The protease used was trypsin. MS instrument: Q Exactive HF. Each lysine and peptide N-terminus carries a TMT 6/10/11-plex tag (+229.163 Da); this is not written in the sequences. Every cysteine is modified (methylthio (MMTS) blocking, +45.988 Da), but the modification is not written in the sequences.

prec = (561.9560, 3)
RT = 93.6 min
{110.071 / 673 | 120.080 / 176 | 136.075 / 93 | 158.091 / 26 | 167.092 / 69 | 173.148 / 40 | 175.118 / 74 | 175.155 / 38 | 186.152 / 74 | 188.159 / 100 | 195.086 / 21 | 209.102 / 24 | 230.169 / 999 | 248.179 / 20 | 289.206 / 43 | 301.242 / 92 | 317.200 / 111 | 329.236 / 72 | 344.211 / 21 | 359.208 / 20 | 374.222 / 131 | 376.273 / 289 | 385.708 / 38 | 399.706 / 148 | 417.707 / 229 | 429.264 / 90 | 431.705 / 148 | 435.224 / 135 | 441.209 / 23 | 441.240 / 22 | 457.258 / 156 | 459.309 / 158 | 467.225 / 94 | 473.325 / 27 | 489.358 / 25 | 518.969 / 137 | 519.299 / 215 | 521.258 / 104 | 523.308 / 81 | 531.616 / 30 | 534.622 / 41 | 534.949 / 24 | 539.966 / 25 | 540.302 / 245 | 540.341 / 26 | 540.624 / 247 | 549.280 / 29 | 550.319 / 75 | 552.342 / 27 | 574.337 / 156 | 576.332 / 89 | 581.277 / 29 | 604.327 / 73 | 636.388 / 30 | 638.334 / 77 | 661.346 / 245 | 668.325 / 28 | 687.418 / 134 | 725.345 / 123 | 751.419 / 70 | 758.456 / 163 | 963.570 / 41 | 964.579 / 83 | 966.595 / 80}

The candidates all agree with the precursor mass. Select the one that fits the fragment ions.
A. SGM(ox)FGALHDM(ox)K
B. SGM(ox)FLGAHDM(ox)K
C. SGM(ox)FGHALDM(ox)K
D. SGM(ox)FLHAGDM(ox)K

C; SGM(ox)FGHALDM(ox)K. The counts of b and y ions that match are 9 for A, 8 for B, 12 for C and 8 for D.

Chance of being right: 0.99
Annotated peaks:
  110.071 immonium H
  120.080 immonium F
  230.169 tag ion
  289.206 a1
  317.200 b1
  374.222 b2
  376.273 y1
  431.705 b6^2
  457.258 b3-CH4SO
  459.309 y2-CH4SO
  467.225 b7^2
  521.258 b3
  523.308 y2
  540.624 parent-CH4SO^3
  574.337 y3-CH4SO
  581.277 b9^2
  604.327 b4-CH4SO
  638.334 y3
  661.346 b5-CH4SO
  668.325 b4
  687.418 y4-CH4SO
  725.345 b5
  751.419 y4
  758.456 y5-CH4SO